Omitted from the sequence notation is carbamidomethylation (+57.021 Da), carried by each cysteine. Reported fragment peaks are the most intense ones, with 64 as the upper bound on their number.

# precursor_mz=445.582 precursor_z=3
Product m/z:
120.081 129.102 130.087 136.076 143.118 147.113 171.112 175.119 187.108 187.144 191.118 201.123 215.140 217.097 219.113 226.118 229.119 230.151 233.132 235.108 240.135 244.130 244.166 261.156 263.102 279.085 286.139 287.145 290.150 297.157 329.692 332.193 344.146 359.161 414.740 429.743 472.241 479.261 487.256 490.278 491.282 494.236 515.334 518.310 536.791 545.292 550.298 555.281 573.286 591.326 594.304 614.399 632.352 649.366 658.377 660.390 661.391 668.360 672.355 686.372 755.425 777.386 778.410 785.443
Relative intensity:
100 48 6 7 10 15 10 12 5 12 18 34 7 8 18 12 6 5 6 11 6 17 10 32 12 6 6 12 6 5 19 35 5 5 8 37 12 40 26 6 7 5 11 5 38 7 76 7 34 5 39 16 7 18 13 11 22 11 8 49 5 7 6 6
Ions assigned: 120.081 is imm F, 129.102 is y1-18, 130.087 is y1-17, 143.118 is int. VA-28, 147.113 is y1, 171.112 is int. VA, 187.144 is a2, 191.118 is int. AF-28, 201.123 is int. DI-28, 215.140 is b2, 219.113 is int. AF, 229.119 is int. DI, 230.151 is int. TK, 240.135 is y4^2+, 244.130 is y2-17, 261.156 is y2, 287.145 is b5^2+, 290.150 is int. AFA, 332.193 is y3, 344.146 is int. DDI, 472.241 is int. KDDI, 479.261 is y4, 545.292 is a5, 550.298 is y5, 555.281 is b5-18, 573.286 is b5, 649.366 is y6, 658.377 is a6, 668.360 is b6-18, 686.372 is b6, 785.443 is b7
Sequence: LTKDDIVAFANK - confident
Modifications: none
Chemical formula: C60H99N15O19
Bonds covered: 8 of 11
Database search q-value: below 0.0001

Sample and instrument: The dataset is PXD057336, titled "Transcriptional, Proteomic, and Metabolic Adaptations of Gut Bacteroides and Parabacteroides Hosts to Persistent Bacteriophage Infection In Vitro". Protein digestion was performed with trypsin. Data were collected with HCD fragmentation on Orbitrap Exploris 480.